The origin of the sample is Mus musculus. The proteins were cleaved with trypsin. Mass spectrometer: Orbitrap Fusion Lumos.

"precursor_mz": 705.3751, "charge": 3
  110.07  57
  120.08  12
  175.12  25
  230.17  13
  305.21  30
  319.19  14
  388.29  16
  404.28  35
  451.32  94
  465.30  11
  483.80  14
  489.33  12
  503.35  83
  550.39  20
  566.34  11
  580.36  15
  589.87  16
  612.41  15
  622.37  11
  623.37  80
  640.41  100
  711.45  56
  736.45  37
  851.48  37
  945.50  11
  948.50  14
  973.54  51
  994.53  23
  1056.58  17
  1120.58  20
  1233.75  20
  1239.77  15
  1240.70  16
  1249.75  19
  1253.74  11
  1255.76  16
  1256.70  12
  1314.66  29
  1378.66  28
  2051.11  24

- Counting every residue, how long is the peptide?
  Number of residues: 13.

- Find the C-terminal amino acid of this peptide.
  Lysine, i.e. K.

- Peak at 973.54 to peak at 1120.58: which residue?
  Observed 147.04, residue mass 147.04, matched to methionine (M) with oxidation.

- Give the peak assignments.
  451.32 y1
566.34 y2
623.37 y3
736.45 y4
851.48 y5
994.53 y6
404.28 b1
503.35 b2
640.41 b3
711.45 b4
973.54 b6
1120.58 b7
1378.66 b9
1056.58 b7-CH4SO
1314.66 b9-CH4SO
612.41 a3
110.07 Imm-H
120.08 Imm-F
305.21 intact tag

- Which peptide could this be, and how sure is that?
  [TMTpro]-VVHAFDM[Oxidation]E[Methyl]DLGDK[TMTpro] (85%)

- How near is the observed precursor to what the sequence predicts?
  Taking 705.3743 as the calculated m/z, the error equals +1.1 ppm.

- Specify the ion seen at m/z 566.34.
  The peak at m/z 566.34 belongs to y2, i.e. the last 2 residues (DK), charge 1+.

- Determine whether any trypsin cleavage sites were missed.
  None.

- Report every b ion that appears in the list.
  b1, b2, b3, b4, b6, b7 and b9.